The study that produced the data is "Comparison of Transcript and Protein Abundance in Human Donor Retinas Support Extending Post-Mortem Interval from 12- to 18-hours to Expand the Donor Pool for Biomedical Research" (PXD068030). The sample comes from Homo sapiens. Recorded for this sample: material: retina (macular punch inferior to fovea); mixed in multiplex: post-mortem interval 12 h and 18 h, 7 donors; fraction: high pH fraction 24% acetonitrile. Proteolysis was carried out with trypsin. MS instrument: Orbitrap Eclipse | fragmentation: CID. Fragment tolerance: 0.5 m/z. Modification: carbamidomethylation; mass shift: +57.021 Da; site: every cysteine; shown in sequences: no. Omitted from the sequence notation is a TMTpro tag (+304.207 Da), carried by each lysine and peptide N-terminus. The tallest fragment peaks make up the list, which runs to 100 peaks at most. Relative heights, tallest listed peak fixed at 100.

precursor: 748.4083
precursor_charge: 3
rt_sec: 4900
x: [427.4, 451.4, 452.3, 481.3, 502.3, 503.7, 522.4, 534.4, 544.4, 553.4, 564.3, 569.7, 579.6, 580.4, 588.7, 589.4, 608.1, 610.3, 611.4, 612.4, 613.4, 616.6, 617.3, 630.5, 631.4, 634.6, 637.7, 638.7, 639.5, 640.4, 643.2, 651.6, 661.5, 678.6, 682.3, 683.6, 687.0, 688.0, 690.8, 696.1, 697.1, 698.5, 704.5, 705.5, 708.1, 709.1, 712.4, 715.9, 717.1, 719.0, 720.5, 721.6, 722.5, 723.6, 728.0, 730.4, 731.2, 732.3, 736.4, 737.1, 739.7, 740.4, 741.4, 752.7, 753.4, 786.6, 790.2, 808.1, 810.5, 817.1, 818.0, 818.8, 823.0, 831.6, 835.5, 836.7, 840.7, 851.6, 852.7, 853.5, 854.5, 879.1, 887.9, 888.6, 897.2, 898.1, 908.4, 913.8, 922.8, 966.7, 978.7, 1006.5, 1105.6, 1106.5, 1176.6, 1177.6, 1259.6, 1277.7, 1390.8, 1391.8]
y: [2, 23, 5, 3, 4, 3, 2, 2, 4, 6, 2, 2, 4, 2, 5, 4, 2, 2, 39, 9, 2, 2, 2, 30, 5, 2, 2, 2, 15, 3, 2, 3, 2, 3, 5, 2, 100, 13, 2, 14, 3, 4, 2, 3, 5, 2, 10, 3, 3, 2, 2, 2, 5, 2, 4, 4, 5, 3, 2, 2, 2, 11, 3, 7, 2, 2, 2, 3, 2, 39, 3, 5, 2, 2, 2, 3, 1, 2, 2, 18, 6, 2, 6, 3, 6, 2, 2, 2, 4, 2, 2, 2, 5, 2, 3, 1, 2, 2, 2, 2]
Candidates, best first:
  LQDEDTVATLLECK (0.99)
Modifications: only the fixed ones
Explained intensity: 60%
Source protein: 2',3'-cyclic-nucleotide 3'-phosphodiesterase (CNP, P09543)
Neutral mass: 2242.203 Da
Order not fixed by the main ion series: L1-T6
Fragment matches:
451.4,y1
611.4,y2
740.4,y3
853.5,y4
966.7,y5
1006.5,b6
1105.6,b7
553.4,b7^2+
1176.6,b8
1277.7,b9
639.5,b9^2+
1390.8,b10
696.1,b10^2+
817.1,b12^2+
835.5,y4-18
630.5,b9-18^2+
687.0,b10-18^2+
452.3,y1 13C
612.4,y2 13C
741.4,y3 13C
854.5,y4 13C
1106.5,b7 13C
1177.6,b8 13C
1391.8,b10 13C